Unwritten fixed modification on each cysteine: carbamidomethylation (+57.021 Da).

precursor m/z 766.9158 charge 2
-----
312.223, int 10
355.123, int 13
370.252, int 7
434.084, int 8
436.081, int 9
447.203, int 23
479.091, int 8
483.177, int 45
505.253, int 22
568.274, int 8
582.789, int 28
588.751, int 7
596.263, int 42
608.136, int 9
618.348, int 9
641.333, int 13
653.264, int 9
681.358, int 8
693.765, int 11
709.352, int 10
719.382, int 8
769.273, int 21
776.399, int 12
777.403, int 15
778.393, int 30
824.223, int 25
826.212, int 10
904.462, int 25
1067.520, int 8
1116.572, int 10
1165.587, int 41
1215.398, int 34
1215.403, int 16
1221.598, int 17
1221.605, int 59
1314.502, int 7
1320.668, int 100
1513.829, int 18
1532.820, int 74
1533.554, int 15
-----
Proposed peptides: {"LVVGPYQGTLGCLR": 0.99}
PTMs: only the fixed ones; Elemental formula: C68H113N19O19S; Intensity explained: 42%; Bonds covered: 9 of 13; Protein: GAF domain-containing protein (CCNA_02362, A0A0H3CA94); Organism: Caulobacter vibrioides; Observed mass: 1531.817 Da
Matched peaks: 1320.668 is y12; 1532.820 is precursor; 1221.605 is y11; 582.789 is y10²⁺; 904.462 is y8; 505.253 is y4; 776.399 is y7; 312.223 is b3; 618.348 is y5; 719.382 is y6; 1067.520 is y9

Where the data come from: Taxonomy: Caulobacter vibrioides NA1000. Recorded for this sample: strain: NA1000; medium: PYE. Protease for the digest: trypsin. Run on timsTOF Pro.